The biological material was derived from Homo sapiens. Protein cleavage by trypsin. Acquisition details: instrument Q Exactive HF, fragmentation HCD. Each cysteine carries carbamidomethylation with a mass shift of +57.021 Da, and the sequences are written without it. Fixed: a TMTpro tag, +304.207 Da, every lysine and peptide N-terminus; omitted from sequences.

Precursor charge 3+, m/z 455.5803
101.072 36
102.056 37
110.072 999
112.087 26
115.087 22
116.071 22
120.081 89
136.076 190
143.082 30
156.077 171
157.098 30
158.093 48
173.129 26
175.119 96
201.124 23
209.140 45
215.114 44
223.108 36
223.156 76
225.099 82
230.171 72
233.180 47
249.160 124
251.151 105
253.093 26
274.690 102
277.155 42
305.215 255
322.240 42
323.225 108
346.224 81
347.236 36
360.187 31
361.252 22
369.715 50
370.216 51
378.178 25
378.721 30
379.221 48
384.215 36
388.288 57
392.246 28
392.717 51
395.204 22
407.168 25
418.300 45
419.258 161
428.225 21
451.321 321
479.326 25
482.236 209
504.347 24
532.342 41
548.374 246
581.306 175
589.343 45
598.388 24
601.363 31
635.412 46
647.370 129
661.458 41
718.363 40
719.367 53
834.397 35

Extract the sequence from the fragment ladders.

The precursor, m/z 455.5803 with charge state 3+, has neutral mass 1363.719 Da.

For the y series, read from the C-terminus and start from water plus a proton (19.018):
y1 175.119: +156.101 = R
y3 395.204: +220.085 = possibly G + Y (order not shown)
y4 482.236: +87.032 = S
y5 581.306: +99.070 = V
y6 718.363: +137.057 = H
Subtracting the last y ion from MH+: 646.36 = a gap, not read here

The b ladder begins at 1.007 (a proton) and is read from the N-terminus:
b1 419.258: +418.251 = N with the terminal +304.21
b2 532.342: +113.084 = L/I
b3 647.370: +115.028 = perhaps D

That gives NL[115.028 Da]HVS[220.085 Da]R; these steps do not settle the rest. L stands for leucine or isoleucine, which have the same mass.

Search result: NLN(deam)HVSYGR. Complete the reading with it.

- N(deam): calculated 115.027, observed 115.028
- YG: calculated 220.085, observed 220.085
Calculated mass 1363.717 Da; observed 1363.719 Da.

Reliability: 0.99
Marked peaks: 110.072 H immonium, 112.087 R-NH3 immonium, 136.076 Y immonium, 158.093 y(1)-NH3, 175.119 y(1), 215.114 y(2)-NH3, 225.099 internal-N(deam)H-CO, 253.093 internal-N(deam)H, 305.215 tag ion, 378.178 y(3)-NH3, 392.717 b(4)^2+, 395.204 y(3), 419.258 b(1), 482.236 y(4), 504.347 a(2), 532.342 b(2), 581.306 y(5), 647.370 b(3), 718.363 y(6)